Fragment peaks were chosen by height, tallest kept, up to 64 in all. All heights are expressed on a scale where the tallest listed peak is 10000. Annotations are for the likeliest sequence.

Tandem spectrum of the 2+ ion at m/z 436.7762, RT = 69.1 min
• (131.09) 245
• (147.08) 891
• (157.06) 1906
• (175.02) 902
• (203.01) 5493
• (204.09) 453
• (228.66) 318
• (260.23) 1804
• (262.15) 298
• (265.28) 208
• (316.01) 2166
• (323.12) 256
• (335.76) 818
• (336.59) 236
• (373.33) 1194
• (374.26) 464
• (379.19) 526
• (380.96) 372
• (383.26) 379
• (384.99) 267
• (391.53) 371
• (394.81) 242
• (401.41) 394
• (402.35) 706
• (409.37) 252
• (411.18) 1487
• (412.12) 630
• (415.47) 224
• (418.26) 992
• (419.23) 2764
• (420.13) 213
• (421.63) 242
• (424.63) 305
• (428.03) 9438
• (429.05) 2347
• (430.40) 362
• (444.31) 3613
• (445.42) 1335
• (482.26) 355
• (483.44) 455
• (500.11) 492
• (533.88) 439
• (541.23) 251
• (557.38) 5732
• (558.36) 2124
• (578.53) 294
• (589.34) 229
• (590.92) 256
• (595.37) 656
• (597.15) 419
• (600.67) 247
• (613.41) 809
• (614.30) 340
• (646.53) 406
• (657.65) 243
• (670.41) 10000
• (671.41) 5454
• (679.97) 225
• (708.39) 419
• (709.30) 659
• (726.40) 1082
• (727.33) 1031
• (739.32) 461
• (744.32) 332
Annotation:
147.08 → y1 +K
260.23 → y2 +L
373.33 → y3 +L
444.31 → y4 +A
557.38 → y5 +L
670.41 → y6 +L
335.76 → y6^2
203.01 → b2 +SD
316.01 → b3 +L
500.11 → b5 +LA
613.41 → b6 +L
726.40 → b7 +L
411.18 → b4-H2O
482.26 → b5-H2O
595.37 → b6-H2O
708.39 → b7-H2O
175.02 → a2
428.03 → parent-H2O^2
445.42 → y4 13C
558.36 → y5 13C
614.30 → b6 13C
671.41 → y6 13C
Top candidate: SDLLALLK 99%
Calculated mass: 871.5379 Da | Precursor error: -0.0 ppm | Matched intensity: 72% | Bonds covered: 6 of 7 | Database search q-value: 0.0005 | Species: Butyrivibrio fibrisolvens | Observed mass: 871.538 Da | Order not fixed by the main ion series: S1-D2

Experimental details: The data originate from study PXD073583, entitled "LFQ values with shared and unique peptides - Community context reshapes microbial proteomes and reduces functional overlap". Recorded for this sample: medium: YCFA medium. Digestion of the proteins employed trypsin. Fragmentation | CID. MS2 resolution: low (0.5 m/z tolerance).